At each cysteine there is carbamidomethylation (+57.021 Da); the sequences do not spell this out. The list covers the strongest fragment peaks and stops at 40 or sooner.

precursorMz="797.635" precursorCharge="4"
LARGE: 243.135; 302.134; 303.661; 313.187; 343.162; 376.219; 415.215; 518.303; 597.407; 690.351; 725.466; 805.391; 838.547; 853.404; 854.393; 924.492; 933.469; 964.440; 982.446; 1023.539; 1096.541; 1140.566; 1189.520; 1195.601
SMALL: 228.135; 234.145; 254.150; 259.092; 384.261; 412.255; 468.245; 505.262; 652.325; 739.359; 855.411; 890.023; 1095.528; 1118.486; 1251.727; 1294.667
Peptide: TAEIINYAAEEGLRM(ox)EGEVLEGGSFEAASK
Reliability: 90%
Other possibilities: none close
Calculated monoisotopic mass: 3186.5027 Da; Backbone bonds with an ion: 10 of 29; Observed mass: 3186.511 Da; Residues the ladder does not order: T1-E3, I5-V19, S29-K30
Interpreted peaks:
y2: 234.15
y4: 376.22
y5: 505.26
y6: 652.33
y7: 739.36
y9: 853.40
y10: 982.45
y11: 1095.53
b3: 302.13
b4: 415.22
y10-H2O: 964.44

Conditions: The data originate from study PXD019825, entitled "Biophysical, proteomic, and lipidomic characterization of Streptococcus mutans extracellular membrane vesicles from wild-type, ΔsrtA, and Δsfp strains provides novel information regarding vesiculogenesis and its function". The sample analysed here came from Streptococcus mutans serotype C. The sample: material: cytoplasmic membrane; medium: Terleckyj defined medium; genotype: wild type. Cleavage enzyme: trypsin. Instrument for these spectra: Q Exactive HF.